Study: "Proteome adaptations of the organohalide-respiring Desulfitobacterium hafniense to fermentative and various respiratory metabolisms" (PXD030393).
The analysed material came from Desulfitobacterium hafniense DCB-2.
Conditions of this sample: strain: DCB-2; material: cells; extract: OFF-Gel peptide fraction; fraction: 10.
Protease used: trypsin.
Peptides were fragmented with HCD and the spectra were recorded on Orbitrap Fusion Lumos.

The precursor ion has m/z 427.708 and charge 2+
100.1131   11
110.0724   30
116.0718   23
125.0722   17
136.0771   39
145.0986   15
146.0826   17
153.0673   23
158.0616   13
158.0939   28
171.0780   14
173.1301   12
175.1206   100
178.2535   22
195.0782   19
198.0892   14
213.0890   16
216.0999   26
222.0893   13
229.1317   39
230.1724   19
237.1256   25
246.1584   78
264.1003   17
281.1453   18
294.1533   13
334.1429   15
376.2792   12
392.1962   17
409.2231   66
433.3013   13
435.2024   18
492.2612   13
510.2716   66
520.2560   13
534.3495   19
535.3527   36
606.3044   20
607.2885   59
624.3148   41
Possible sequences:
1. (ac)-STNTYAR - 99%
Modifications: acetylation on the N-terminus
Formula: C35H55N11O14
Theoretical neutral mass: 853.3930 Da
Matched intensity: 58%
Protein match: Uncharacterized protein (Dhaf_0247, B8G0P6)
Taxon: Desulfitobacterium hafniense
Observed mass: 853.401 Da
Order not fixed by the main ion series: S1-T2
Ions assigned: 175.1206 -> y1 +R, 246.1584 -> y2 +A, 409.2231 -> y3 +Y, 510.2716 -> y4 +T, 624.3148 -> y5 +N, 158.0939 -> y1-NH3, 229.1317 -> y2-NH3, 392.1962 -> y3-NH3, 492.2612 -> y4-H2O, 606.3044 -> y5-H2O, 607.2885 -> y5-NH3, 213.0890 -> b2-H2O, 198.0892 -> int(TN-H2O), 216.0999 -> int(TN), 136.0771 -> immonium Y